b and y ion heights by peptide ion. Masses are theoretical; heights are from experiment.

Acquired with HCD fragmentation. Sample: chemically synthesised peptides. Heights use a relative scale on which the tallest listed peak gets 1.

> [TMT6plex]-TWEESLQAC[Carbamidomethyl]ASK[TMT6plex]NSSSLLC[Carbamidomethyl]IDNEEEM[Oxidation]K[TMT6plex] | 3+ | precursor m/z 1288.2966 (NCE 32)
331.2179 : 0.50 <b1+>
376.2757 : 1.00 <y1+>
517.2972 : 0.50 <b2+>
523.3112 : 0.50 <y2+>
646.3398 : 0.75 <b3+>
652.3537 : 0.25 <y3+>
775.3824 : 0.75 <b4+>
862.4144 : 0.50 <b5+>
925.4796 : 0.50 <b12++>
975.4985 : 0.50 <b6+>
982.5010 : 0.50 <b13++>
1024.4818 : 1.00 <y6+>
1026.0171 : 0.25 <b14++>
1069.5331 : 0.50 <b15++>
1103.5570 : 0.50 <b7+>
1113.0491 : 0.75 <b16++>
1139.5088 : 0.50 <y7+>
1169.5911 : 1.00 <b17++>
1174.5941 : 0.50 <b8+>
1226.1332 : 1.00 <b18++>
1306.1484 : 0.50 <b19++>
1412.6235 : 0.50 <y9+>

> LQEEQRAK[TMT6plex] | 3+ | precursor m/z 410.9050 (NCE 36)
242.1499 : 0.09 <b2+>
302.2106 : 0.07 <y3++>
366.2399 : 0.61 <y4++>
376.2757 : 0.42 <y1+>
430.7612 : 0.31 <y5++>
447.3128 : 0.41 <y2+>
495.2825 : 1.00 <y6++>
559.3118 : 0.84 <y7++>

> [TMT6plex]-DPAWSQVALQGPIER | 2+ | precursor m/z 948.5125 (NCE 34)
175.1190 : 0.19 <y1+>
304.1616 : 0.04 <y2+>
345.1971 : 1.00 <b1+>
442.2499 : 0.04 <b2+>
513.2870 : 0.18 <b3+>
514.2984 : 0.08 <y4+>
571.3198 : 0.10 <y5+>
699.3663 : 0.15 <b4+>
786.3984 : 0.07 <b5+>
812.4625 : 0.05 <y7+>
883.4996 : 0.14 <y8+>
914.4570 : 0.11 <b6+>
982.5680 : 0.10 <y9+>
1013.5254 : 0.09 <b7+>
1084.5625 : 0.09 <b8+>
1110.6266 : 0.04 <y10+>
1197.6465 : 0.25 <b9+>
1325.7051 : 0.07 <b10+>
1383.7379 : 0.14 <y12+>
1551.8278 : 0.54 <y14+>

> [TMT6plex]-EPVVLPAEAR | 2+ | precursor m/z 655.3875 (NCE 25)
175.1190 : 0.09 <y1+>
246.1561 : 0.66 <y2+>
359.2128 : 1.00 <b1+>
476.2847 : 0.03 <y9++>
543.2885 : 0.07 <y5+>
654.4024 : 0.11 <b4+>
656.3726 : 0.56 <y6+>
755.4410 : 0.04 <y7+>
767.4865 : 0.17 <b5+>
935.5764 : 0.04 <b7+>
951.5622 : 0.66 <y9+>
1064.6189 : 0.27 <b8+>
1135.6560 : 0.05 <b9+>

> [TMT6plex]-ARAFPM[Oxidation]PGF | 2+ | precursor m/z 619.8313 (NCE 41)
166.0863 : 0.22 <y1+>
223.1077 : 0.16 <y2+>
301.2073 : 0.09 <b1+>
320.1605 : 1.00 <y3+>
338.2106 : 0.33 <b4++>
386.7370 : 0.87 <b5++>
457.3084 : 0.17 <b2+>
460.2547 : 0.20 <b6++>
528.3455 : 0.12 <b3+>
675.4139 : 0.33 <b4+>
772.4667 : 0.26 <b5+>
919.5021 : 0.09 <b6+>

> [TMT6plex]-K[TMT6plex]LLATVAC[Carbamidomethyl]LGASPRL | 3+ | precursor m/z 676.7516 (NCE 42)
132.1019 : 0.01 <y1+>
288.2030 : 0.01 <y2+>
294.2177 : 0.47 <b1++>
350.7597 : 0.70 <b2++>
385.2558 : 0.18 <y3+>
407.3018 : 0.97 <b3++>
442.8203 : 0.92 <b4++>
472.2878 : 0.08 <y4+>
493.3441 : 1.00 <b5++>
542.8784 : 0.41 <b6++>
578.3969 : 0.39 <b7++>
587.4281 : 0.23 <b1+>
600.3464 : 0.54 <y6+>
658.4122 : 0.14 <b8++>
700.5121 : 0.11 <b2+>
713.4304 : 0.20 <y7+>
714.9543 : 0.01 <b9++>
743.4650 : 0.04 <b10++>
813.5963 : 0.11 <b3+>
871.0259 : 0.01 <b13++>
873.4611 : 0.20 <y8+>
884.6334 : 0.10 <b4+>
944.4982 : 0.26 <y9+>
985.6810 : 0.08 <b5+>
1043.5667 : 0.09 <y10+>
1084.7494 : 0.03 <b6+>
1144.6143 : 0.08 <y11+>
1155.7865 : 0.04 <b7+>
1215.6514 : 0.13 <y12+>
1328.7355 : 0.07 <y13+>
1441.8196 : 0.04 <y14+>

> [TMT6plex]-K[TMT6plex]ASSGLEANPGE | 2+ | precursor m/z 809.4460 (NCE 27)
205.0819 : 0.01 <y2+>
302.1347 : 0.55 <y3+>
416.1776 : 0.07 <y4+>
501.8210 : 0.02 <b6++>
566.3423 : 0.12 <b7++>
587.4281 : 0.02 <b1+>
601.8609 : 0.18 <b8++>
658.8824 : 1.00 <b9++>
707.4088 : 0.05 <b10++>
735.9195 : 0.14 <b11++>
832.5293 : 0.01 <b4+>
1002.6348 : 0.02 <b6+>
1131.6774 : 0.04 <b7+>
1202.7145 : 0.07 <b8+>
1316.7574 : 0.21 <b9+>

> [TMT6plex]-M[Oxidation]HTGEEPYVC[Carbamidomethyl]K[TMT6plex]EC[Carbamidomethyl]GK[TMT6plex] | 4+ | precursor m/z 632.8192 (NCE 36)
257.6359 : 0.07 <b2++>
297.1676 : 0.01 <y3++>
308.1597 : 0.08 <b3++>
336.6705 : 0.08 <b4++>
376.2757 : 0.04 <y1+>
377.2056 : 0.05 <b1+>
401.1918 : 0.26 <b5++>
433.2972 : 0.15 <y2+>
446.9140 : 0.01 <y7+++>
465.7131 : 0.27 <b6++>
501.2684 : 0.01 <y8+++>
514.2394 : 0.24 <b7++>
533.6193 : 0.14 <y9+++>
540.3178 : 0.17 <y5++>
593.3278 : 0.16 <y3+>
595.7711 : 0.03 <b8++>
615.3122 : 0.04 <b3+>
620.3331 : 0.75 <y6++>
669.8673 : 0.60 <y7++>
672.3337 : 0.03 <b4+>
722.3704 : 0.14 <y4+>
751.3990 : 0.39 <y8++>
799.9254 : 1.00 <y9++>
801.3763 : 0.08 <b5+>
864.4467 : 0.08 <y10++>
928.9680 : 0.04 <y11++>
930.4188 : 0.16 <b6+>
957.4787 : 0.07 <y12++>
1079.6283 : 0.01 <y5+>
1190.5349 : 0.01 <b8+>
1239.6589 : 0.02 <y6+>